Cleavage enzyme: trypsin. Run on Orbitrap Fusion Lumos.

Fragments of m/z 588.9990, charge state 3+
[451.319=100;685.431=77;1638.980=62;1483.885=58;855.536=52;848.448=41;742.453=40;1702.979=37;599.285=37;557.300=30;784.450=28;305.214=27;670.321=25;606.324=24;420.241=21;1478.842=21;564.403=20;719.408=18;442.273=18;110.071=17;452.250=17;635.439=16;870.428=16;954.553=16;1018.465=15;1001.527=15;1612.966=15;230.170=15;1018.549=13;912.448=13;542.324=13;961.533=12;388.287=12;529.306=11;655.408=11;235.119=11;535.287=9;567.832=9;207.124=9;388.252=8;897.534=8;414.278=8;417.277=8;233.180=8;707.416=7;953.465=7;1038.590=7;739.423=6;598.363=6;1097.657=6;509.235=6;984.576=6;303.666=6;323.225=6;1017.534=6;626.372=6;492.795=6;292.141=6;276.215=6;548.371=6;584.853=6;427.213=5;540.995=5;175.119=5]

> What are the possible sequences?
#1 [+304.2071]-DHPTDM[+15.9949]LALK[+304.2071] (99%)

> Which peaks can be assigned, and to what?
110.07: imm. H, 305.21: tag ion, 420.24: b1, 451.32: y1, 509.24: b6^2, 529.31: a2, 557.30: b2, 564.40: y2, 635.44: y3, 870.43: b5, 953.47: b6-64

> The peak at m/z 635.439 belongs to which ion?
Identity of m/z 635.439: y3 - the last 3 residues (ALK), charge 1+.